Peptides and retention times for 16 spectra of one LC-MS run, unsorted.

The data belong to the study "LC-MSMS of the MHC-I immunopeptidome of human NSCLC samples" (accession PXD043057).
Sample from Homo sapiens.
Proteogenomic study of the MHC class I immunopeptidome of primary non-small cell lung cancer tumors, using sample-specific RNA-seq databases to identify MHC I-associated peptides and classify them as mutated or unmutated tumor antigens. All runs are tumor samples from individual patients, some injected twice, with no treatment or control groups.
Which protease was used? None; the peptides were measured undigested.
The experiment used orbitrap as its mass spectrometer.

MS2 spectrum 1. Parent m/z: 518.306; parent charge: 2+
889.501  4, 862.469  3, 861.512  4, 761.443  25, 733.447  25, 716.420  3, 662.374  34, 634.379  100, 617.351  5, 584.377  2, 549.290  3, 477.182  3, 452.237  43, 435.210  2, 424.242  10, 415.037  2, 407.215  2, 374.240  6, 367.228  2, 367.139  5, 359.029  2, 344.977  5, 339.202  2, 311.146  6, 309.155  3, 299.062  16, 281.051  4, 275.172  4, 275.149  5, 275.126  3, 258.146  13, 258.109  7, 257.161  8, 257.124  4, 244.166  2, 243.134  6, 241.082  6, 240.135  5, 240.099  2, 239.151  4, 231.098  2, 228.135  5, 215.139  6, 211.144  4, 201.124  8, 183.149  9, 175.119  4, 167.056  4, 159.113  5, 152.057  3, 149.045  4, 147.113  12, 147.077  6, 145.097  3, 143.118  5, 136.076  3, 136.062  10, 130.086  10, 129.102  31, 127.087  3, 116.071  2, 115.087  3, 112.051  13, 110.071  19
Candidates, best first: {"RASHPIVQK": "confident"}
Annotated peaks:
m/z 110.071: immonium H
m/z 129.102: y1-H2O+
m/z 130.086: y1-NH3+
m/z 147.113: y1+
m/z 244.166: y4++
m/z 257.161: y2-H2O+
m/z 258.146: y2-NH3+
m/z 275.149: b5++
m/z 275.172: y2+
m/z 374.240: y3+
m/z 424.242: a4+
m/z 435.210: b4-NH3+
m/z 452.237: b4+
m/z 549.290: b5+
m/z 584.377: y5+
m/z 634.379: a6+
m/z 662.374: b6+
m/z 733.447: a7+
m/z 761.443: b7+
m/z 861.512: a8+
m/z 889.501: b8+
Retention time: 12.9 min

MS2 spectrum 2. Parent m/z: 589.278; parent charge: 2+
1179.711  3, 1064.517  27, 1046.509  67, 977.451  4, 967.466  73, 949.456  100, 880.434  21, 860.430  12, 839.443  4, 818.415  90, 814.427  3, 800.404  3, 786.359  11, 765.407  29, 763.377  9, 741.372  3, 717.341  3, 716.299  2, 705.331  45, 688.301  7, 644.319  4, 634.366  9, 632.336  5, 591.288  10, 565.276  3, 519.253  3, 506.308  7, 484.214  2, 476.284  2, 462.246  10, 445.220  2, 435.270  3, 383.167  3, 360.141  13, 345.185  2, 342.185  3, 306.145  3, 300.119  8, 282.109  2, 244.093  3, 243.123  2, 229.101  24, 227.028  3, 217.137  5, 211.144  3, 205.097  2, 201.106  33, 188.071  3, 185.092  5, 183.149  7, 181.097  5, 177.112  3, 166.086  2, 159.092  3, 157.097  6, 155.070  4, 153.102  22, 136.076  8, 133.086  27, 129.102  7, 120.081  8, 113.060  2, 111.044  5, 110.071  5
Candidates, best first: {"MPMLNERTW": "confident"}
Annotated peaks:
m/z 159.092: immonium W
m/z 201.106: a2+
m/z 205.097: y1+
m/z 229.101: b2+
m/z 244.093: NE internal
m/z 306.145: y2+
m/z 342.185: PML internal
m/z 360.141: b3+
m/z 445.220: y3-NH3+
m/z 462.246: y3+
m/z 591.288: y4+
m/z 688.301: y5-NH3+
m/z 705.331: y5+
m/z 741.372: PMLNER internal
m/z 800.404: y6-H2O+
m/z 818.415: y6+
m/z 949.456: y7+
m/z 1046.509: y8+
Another precursor seems to contribute: LPSDMQARIF (2+, m/z 589.31): y1+ 166.086, b2+ 211.144, y3+ 435.270, y4+ 506.308, y5+ 634.366, y6+ 765.407, y7+ 880.434, y8+ 967.466, y9+ 1064.517
Retention time: 56.9 min

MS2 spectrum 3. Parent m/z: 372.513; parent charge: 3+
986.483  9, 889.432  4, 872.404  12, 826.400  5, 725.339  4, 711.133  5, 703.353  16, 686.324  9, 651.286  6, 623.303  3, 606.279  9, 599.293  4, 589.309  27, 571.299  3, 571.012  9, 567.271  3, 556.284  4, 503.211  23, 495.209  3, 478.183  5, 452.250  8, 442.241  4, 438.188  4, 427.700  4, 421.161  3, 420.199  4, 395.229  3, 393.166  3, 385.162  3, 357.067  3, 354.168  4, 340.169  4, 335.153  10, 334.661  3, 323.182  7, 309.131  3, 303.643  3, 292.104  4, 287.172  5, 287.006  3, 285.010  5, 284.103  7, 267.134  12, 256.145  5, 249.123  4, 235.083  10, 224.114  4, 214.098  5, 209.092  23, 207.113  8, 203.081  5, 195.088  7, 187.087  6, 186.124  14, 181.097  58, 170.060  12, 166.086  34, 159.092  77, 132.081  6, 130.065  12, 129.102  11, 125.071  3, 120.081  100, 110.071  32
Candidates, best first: {"EPWNHGKTF": "confident"}
Annotated peaks:
m/z 110.071: immonium H
m/z 120.081: immonium F
m/z 159.092: immonium W
m/z 166.086: y1+
m/z 186.124: GK internal
m/z 195.088: HG internal
m/z 209.092: b2-H2O+
m/z 249.123: y2-H2O+
m/z 267.134: y2+
m/z 287.172: GKT internal
m/z 309.131: NHG internal
m/z 323.182: HGK internal
m/z 395.229: y3+
m/z 438.188: WNH internal
m/z 452.250: y4+
m/z 495.209: WNHG internal
m/z 571.299: y5-H2O+
m/z 589.309: y5+
m/z 686.324: y6-NH3+
m/z 703.353: y6+
m/z 872.404: y7-NH3+
m/z 889.432: y7+
m/z 986.483: y8+
Retention time: 35.7 min

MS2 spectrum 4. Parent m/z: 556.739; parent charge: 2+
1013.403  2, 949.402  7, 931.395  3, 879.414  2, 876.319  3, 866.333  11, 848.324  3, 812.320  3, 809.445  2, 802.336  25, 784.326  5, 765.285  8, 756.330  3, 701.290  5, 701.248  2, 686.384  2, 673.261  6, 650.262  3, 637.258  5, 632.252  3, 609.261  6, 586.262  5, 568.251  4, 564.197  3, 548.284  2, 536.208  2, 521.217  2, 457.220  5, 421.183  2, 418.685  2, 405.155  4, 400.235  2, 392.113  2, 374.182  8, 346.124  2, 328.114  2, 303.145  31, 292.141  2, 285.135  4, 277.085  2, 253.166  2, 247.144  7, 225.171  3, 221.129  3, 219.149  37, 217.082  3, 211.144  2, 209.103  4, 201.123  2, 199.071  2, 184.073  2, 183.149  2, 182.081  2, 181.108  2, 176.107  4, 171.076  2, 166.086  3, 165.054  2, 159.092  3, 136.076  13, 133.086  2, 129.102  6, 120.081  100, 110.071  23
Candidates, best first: {"VFTDEM[+15.9949]AHF": "confident"}
Annotated peaks:
m/z 110.071: immonium H
m/z 120.081: immonium F
m/z 166.086: y1+
m/z 181.108: AH-CO internal
m/z 199.071: TD-H2O internal
m/z 209.103: AH internal
m/z 217.082: TD internal
m/z 219.149: a2+
m/z 247.144: b2+
m/z 277.085: EM[+15.9949] internal
m/z 285.135: y2-H2O+
m/z 303.145: y2+
m/z 328.114: TDE-H2O internal
m/z 346.124: TDE internal
m/z 374.182: y3+
m/z 392.113: DEM[+15.9949] internal
m/z 457.220: y4-CH4SO+
m/z 521.217: y4+
m/z 586.262: y5-CH4SO+
m/z 632.252: y5-H2O+
m/z 650.262: y5+
m/z 701.290: y6-CH4SO+
m/z 765.285: y6+
m/z 802.336: y7-CH4SO+
m/z 848.324: y7-H2O+
m/z 866.333: y7+
m/z 949.402: y8-CH4SO+
m/z 1013.403: y8+
Retention time: 43.1 min

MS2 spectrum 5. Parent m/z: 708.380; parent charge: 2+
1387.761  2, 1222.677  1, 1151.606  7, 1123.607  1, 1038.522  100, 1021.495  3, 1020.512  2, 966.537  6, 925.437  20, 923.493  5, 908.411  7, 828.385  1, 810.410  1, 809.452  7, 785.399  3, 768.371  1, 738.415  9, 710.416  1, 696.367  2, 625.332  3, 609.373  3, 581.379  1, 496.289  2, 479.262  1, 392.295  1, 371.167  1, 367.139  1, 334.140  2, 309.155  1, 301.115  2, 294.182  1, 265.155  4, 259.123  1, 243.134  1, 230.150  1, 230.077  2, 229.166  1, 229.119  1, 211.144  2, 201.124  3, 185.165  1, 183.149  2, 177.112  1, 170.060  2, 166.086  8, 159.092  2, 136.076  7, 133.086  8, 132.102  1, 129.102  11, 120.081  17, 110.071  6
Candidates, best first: {"IPREIEANDIVF": "confident"}
Annotated peaks:
m/z 120.081: immonium F
m/z 166.086: y1+
m/z 183.149: a2+
m/z 201.124: DI-CO internal
m/z 211.144: b2+
m/z 229.119: DI internal
m/z 230.077: ND internal
m/z 243.134: EI internal
m/z 265.155: y2+
m/z 301.115: AND internal
m/z 479.262: b4-NH3+
m/z 496.289: b4+
m/z 581.379: a5+
m/z 609.373: b5+
m/z 625.332: PREIE internal
m/z 696.367: PREIEA internal
m/z 710.416: a6+
m/z 738.415: b6+
m/z 809.452: b7+
m/z 923.493: b8+
m/z 1020.512: b9-H2O+
m/z 1021.495: b9-NH3+
m/z 1038.522: b9+
m/z 1123.607: a10+
m/z 1151.606: b10+
Retention time: 63.2 min

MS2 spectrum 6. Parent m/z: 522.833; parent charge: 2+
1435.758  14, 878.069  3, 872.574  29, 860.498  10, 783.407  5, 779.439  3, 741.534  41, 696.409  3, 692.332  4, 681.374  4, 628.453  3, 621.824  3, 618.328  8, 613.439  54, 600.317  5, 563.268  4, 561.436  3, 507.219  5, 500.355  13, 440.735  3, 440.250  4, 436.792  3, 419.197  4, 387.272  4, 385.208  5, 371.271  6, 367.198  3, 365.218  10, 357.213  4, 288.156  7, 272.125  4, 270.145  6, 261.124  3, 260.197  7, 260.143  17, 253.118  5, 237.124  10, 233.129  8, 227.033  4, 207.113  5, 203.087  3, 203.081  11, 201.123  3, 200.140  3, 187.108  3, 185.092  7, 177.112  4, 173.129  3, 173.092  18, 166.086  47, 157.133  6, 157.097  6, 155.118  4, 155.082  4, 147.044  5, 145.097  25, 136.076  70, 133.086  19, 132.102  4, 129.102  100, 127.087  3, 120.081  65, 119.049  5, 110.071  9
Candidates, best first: {"TAMKLLRVL": "confident"}
Annotated peaks:
m/z 132.102: y1+
m/z 145.097: a2+
m/z 155.082: b2-H2O+
m/z 173.092: b2+
m/z 371.271: y6++
m/z 387.272: y3+
m/z 436.792: y7++
m/z 500.355: y4+
m/z 613.439: y5+
m/z 741.534: y6+
m/z 872.574: y7+
Retention time: 60.4 min

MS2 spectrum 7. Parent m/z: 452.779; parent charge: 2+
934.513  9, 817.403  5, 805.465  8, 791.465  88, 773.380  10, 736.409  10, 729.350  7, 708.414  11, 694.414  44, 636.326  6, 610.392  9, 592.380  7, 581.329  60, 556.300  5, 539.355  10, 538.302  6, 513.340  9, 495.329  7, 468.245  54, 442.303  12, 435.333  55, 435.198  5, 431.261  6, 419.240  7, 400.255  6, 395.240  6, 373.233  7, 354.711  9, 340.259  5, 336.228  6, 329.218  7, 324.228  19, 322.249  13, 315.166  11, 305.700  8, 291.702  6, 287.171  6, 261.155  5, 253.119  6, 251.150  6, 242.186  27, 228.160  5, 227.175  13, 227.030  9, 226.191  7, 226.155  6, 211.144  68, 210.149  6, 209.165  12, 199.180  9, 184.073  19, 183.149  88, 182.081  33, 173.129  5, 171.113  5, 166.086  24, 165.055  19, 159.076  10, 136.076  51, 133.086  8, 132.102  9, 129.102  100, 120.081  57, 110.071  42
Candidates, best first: {"IPLIKSAY": "confident"}
Annotated peaks:
m/z 136.076: immonium Y
m/z 159.076: SA internal
m/z 182.081: y1+
m/z 183.149: a2+
m/z 199.180: LI-CO internal
m/z 211.144: b2+
m/z 227.175: LI internal
m/z 242.186: IK internal
m/z 253.119: y2+
m/z 287.171: KSA internal
m/z 324.228: b3+
m/z 329.218: IKS internal
m/z 400.255: IKSA internal
m/z 442.303: LIKS internal
m/z 468.245: y4+
m/z 539.355: PLIKS internal
m/z 581.329: y5+
m/z 610.392: PLIKSA internal
m/z 694.414: y6+
m/z 791.465: y7+
Retention time: 46.7 min

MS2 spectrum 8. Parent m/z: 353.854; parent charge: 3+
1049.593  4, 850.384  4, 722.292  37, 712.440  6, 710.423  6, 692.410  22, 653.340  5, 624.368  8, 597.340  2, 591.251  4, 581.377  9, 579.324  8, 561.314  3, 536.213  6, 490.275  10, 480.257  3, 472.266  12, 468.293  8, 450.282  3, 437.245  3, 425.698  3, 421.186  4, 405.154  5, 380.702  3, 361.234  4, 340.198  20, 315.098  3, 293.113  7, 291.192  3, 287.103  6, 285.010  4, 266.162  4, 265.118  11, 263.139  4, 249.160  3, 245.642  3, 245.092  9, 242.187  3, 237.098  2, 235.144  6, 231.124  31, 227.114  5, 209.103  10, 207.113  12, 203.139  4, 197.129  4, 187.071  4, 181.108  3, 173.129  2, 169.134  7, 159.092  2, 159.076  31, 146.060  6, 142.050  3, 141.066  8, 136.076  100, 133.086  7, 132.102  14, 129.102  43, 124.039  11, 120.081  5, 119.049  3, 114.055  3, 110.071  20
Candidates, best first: {"DAYELKHAL": "confident"}
Annotated peaks:
m/z 110.071: immonium H
m/z 132.102: y1+
m/z 136.076: immonium Y
m/z 159.076: a2+
m/z 187.071: b2+
m/z 203.139: y2+
m/z 291.192: y5++
m/z 340.198: y3+
m/z 437.245: y7++
m/z 450.282: y4-H2O+
m/z 468.293: y4+
m/z 581.377: y5+
m/z 692.410: y6-H2O+
m/z 710.423: y6+
Retention time: 39.2 min

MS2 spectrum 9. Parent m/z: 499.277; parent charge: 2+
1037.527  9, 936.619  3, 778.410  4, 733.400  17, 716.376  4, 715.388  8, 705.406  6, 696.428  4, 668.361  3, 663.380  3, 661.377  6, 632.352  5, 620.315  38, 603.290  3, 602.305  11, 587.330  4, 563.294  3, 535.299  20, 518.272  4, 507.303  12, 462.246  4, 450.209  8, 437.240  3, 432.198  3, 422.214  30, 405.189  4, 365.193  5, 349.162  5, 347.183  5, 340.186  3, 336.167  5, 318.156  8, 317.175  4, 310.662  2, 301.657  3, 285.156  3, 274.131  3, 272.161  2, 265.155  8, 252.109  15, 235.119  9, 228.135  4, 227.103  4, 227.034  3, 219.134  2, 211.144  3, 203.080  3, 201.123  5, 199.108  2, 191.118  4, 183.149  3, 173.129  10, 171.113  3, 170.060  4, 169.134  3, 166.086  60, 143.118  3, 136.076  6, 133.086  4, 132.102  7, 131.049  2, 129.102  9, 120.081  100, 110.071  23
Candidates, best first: {"TPHNLGIVF": "confident"}
Annotated peaks:
m/z 110.071: immonium H
m/z 120.081: immonium F
m/z 166.086: y1+
m/z 171.113: a2+
m/z 199.108: b2+
m/z 228.135: NL internal
m/z 235.119: PH internal
m/z 252.109: HN internal
m/z 265.155: y2+
m/z 285.156: NLG internal
m/z 301.657: b6-H2O++
m/z 310.662: b6++
m/z 318.156: b3-H2O+
m/z 336.167: b3+
m/z 349.162: PHN internal
m/z 365.193: HNL internal
m/z 422.214: a4+
m/z 432.198: b4-H2O+
m/z 450.209: b4+
m/z 462.246: PHNL internal
m/z 535.299: a5+
m/z 563.294: b5+
m/z 602.305: b6-H2O+
m/z 603.290: b6-NH3+
m/z 620.315: b6+
m/z 632.352: PHNLGI internal
m/z 705.406: a7+
m/z 715.388: b7-H2O+
m/z 716.376: b7-NH3+
m/z 733.400: b7+
Retention time: 63.3 min

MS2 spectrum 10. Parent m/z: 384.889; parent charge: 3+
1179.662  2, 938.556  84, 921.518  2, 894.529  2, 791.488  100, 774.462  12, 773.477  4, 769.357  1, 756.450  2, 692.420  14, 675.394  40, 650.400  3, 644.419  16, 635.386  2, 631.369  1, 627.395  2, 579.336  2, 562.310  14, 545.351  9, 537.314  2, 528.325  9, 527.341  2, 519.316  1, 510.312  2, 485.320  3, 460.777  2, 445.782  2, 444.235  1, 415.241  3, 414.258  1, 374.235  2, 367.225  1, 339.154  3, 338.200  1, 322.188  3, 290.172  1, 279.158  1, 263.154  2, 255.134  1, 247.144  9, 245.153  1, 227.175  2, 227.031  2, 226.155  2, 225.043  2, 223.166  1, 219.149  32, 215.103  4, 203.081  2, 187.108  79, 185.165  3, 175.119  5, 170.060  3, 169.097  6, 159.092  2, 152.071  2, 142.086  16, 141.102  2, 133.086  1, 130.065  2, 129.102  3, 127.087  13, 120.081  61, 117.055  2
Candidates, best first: {"DVFVLTRRF": "confident"}
Annotated peaks:
m/z 120.081: immonium F
m/z 187.108: a2+
m/z 215.103: b2+
m/z 219.149: VF-CO internal
m/z 247.144: VF internal
m/z 290.172: y4++
m/z 322.188: y2+
m/z 338.200: y5-NH3++
m/z 414.258: TRR internal
m/z 460.777: y7-H2O++
m/z 510.312: y8-H2O++
m/z 519.316: y8++
m/z 527.341: LTRR internal
m/z 562.310: y4-NH3+
m/z 579.336: y4+
m/z 675.394: y5-NH3+
m/z 692.420: y5+
m/z 773.477: y6-H2O+
m/z 774.462: y6-NH3+
m/z 791.488: y6+
m/z 938.556: y7+
Retention time: 60.8 min

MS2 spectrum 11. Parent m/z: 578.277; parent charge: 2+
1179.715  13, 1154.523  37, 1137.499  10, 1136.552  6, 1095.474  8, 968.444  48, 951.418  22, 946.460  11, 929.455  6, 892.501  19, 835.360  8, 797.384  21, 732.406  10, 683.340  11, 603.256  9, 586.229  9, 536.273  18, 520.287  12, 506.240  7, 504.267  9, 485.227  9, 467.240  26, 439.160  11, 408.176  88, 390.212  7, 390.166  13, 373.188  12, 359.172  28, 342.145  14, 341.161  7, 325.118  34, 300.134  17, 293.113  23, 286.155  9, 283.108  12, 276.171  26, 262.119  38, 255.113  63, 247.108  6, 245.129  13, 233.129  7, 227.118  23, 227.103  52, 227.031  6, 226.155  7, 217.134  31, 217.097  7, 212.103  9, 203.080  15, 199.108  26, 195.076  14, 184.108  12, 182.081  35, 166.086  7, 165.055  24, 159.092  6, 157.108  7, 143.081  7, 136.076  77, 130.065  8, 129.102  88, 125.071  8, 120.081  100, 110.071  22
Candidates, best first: {"NPFNFKPEY": "confident"}
Annotated peaks:
m/z 120.081: immonium F
m/z 136.076: immonium Y
m/z 182.081: y1+
m/z 184.108: a2+
m/z 195.076: b2-NH3+
m/z 212.103: b2+
m/z 293.113: y2-H2O+
m/z 341.161: b3-H2O+
m/z 342.145: b3-NH3+
m/z 359.172: b3+
m/z 390.166: y3-H2O+
m/z 390.212: NFK internal
m/z 408.176: y3+
m/z 506.240: PFNF internal
m/z 536.273: y4+
m/z 603.256: b5-NH3+
m/z 683.340: y5+
m/z 797.384: y6+
Retention time: 56.5 min

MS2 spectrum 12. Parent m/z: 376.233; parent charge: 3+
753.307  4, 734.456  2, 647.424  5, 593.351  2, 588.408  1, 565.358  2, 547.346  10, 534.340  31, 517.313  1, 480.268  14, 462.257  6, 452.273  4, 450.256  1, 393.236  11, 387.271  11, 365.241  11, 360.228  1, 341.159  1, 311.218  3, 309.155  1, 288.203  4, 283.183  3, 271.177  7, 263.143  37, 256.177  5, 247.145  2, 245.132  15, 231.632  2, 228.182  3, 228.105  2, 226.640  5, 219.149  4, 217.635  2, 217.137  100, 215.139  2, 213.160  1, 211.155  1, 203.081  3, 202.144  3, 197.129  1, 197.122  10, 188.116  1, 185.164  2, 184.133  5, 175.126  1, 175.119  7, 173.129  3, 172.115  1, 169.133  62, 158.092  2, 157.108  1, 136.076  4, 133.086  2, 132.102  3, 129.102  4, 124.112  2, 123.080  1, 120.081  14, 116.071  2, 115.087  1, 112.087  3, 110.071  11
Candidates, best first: {"RVHSIFVLR": "confident"}
Annotated peaks:
m/z 110.071: immonium H
m/z 112.087: immonium R-NH3
m/z 120.081: b2-NH3++
m/z 157.108: y1-H2O+
m/z 158.092: y1-NH3+
m/z 175.119: y1+
m/z 188.116: b3-H2O++
m/z 197.122: b3++
m/z 228.182: a2+
m/z 231.632: b4-H2O++
m/z 256.177: b2+
m/z 271.177: y2-NH3+
m/z 288.203: y2+
m/z 360.228: IFV internal
m/z 365.241: a3+
m/z 387.271: y3+
m/z 393.236: b3+
m/z 452.273: a4+
m/z 462.257: b4-H2O+
m/z 480.268: b4+
m/z 517.313: y4-NH3+
m/z 534.340: y4+
m/z 565.358: a5+
m/z 593.351: b5+
m/z 647.424: y5+
m/z 734.456: y6+
Retention time: 47.4 min

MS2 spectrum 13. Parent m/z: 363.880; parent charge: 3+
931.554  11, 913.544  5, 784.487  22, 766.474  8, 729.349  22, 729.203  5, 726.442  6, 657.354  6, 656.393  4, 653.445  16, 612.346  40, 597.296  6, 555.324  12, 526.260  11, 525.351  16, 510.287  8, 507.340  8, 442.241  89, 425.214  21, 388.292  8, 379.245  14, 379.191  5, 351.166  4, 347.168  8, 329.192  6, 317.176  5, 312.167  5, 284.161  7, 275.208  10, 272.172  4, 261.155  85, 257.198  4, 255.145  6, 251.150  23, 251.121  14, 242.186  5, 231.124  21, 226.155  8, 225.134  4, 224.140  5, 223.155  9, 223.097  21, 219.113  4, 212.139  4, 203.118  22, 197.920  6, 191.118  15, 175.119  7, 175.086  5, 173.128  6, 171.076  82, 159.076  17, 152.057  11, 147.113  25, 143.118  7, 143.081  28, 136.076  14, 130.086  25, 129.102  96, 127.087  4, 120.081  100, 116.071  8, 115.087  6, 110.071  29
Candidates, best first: {"SAFMKHLKK": "confident"}
Annotated peaks:
m/z 110.071: immonium H
m/z 120.081: immonium F
m/z 129.102: y1-H2O+
m/z 130.086: y1-NH3+
m/z 147.113: y1+
m/z 159.076: b2+
m/z 257.198: y2-H2O+
m/z 275.208: y2+
m/z 379.245: KHL internal
m/z 388.292: y3+
m/z 507.340: y4-H2O+
m/z 510.287: MKHL internal
m/z 525.351: y4+
m/z 653.445: y5+
m/z 784.487: y6+
m/z 931.554: y7+
Retention time: 19.5 min

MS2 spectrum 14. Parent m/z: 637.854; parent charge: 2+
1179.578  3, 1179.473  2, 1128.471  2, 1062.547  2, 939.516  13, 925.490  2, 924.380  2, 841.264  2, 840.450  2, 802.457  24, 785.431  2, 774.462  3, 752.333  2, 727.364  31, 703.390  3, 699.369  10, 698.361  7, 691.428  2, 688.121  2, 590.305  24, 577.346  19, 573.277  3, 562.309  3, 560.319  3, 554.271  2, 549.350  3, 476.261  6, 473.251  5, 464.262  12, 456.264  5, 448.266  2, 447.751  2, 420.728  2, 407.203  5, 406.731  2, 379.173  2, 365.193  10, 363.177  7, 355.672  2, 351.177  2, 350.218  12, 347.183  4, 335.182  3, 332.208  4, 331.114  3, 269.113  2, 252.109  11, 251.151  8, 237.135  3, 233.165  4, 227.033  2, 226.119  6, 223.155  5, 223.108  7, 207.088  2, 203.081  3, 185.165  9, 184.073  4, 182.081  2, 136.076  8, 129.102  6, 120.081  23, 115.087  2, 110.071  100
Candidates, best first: {"LVHNLPQHLFG": "confident"}
Annotated peaks:
m/z 110.071: immonium H
m/z 120.081: immonium F
m/z 185.165: a2+
m/z 223.108: y2+
m/z 223.155: HL-CO internal
m/z 226.119: PQ internal
m/z 237.135: VH internal
m/z 251.151: HL internal
m/z 252.109: HN internal
m/z 332.208: b3-H2O+
m/z 350.218: b3+
m/z 351.177: VHN internal
m/z 363.177: PQH internal
m/z 365.193: HNL internal
m/z 464.262: b4+
m/z 473.251: y4+
m/z 476.261: LPQH internal
m/z 549.350: a5+
m/z 560.319: b5-NH3+
m/z 577.346: b5+
m/z 698.361: y6+
m/z 774.462: a7+
m/z 785.431: b7-NH3+
m/z 802.457: b7+
m/z 925.490: y8+
m/z 939.516: b8+
m/z 1062.547: y9+
Retention time: 53.0 min

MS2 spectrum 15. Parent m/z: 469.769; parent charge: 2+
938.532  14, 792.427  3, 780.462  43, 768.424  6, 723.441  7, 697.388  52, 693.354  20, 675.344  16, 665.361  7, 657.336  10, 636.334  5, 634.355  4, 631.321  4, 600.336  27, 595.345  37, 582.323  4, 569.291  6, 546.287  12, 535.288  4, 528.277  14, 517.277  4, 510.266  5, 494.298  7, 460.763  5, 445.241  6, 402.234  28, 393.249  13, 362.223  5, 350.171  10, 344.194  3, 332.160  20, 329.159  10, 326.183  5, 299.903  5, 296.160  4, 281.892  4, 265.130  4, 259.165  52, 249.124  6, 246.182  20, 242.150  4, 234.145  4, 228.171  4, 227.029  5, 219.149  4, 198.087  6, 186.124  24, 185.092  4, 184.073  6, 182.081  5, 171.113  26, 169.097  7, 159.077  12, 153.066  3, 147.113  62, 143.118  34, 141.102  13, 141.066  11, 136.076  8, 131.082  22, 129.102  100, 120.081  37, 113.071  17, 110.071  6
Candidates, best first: {"GTGKTTFVK": "confident"}
Annotated peaks:
m/z 120.081: immonium F
m/z 129.102: y1-H2O+
m/z 131.082: a2+
m/z 141.066: b2-H2O+
m/z 147.113: y1+
m/z 159.077: b2+
m/z 198.087: b3-H2O+
m/z 228.171: y2-H2O+
m/z 246.182: y2+
m/z 326.183: b4-H2O+
m/z 332.160: TTF-H2O internal
m/z 344.194: b4+
m/z 350.171: TTF internal
m/z 362.223: y6++
m/z 393.249: y3+
m/z 445.241: b5+
m/z 460.763: parent-H2O++
m/z 494.298: y4+
m/z 528.277: b6-H2O+
m/z 546.287: b6+
m/z 595.345: y5+
m/z 665.361: a7+
m/z 675.344: b7-H2O+
m/z 693.354: b7+
m/z 723.441: y6+
m/z 780.462: y7+
m/z 792.427: b8+
m/z 938.532: parent+
Retention time: 18.1 min

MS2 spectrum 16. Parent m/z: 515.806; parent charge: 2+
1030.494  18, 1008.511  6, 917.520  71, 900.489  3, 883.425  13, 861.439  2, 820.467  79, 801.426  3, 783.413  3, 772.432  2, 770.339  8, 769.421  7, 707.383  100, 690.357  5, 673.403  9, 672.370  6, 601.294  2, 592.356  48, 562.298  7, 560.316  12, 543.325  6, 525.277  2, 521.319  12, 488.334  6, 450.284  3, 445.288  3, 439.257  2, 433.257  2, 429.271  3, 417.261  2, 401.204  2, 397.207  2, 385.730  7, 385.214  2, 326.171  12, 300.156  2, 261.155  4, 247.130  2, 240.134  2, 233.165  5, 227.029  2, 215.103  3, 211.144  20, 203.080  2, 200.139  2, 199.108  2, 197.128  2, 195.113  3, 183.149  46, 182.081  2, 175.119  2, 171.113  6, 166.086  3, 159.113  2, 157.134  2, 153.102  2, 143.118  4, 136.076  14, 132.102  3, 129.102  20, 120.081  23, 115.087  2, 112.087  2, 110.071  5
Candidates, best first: {"LPLDAAKRF": "confident"}
Annotated peaks:
m/z 112.087: immonium R-NH3
m/z 120.081: immonium F
m/z 166.086: y1+
m/z 183.149: a2+
m/z 200.139: AK internal
m/z 211.144: b2+
m/z 300.156: LDA internal
m/z 326.171: PLD internal
m/z 397.207: PLDA internal
m/z 433.257: y3-NH3+
m/z 439.257: b4+
m/z 450.284: y3+
m/z 521.319: y4+
m/z 592.356: y5+
m/z 690.357: y6-NH3+
m/z 707.383: y6+
m/z 820.467: y7+
m/z 900.489: y8-NH3+
m/z 917.520: y8+
Retention time: 43.2 min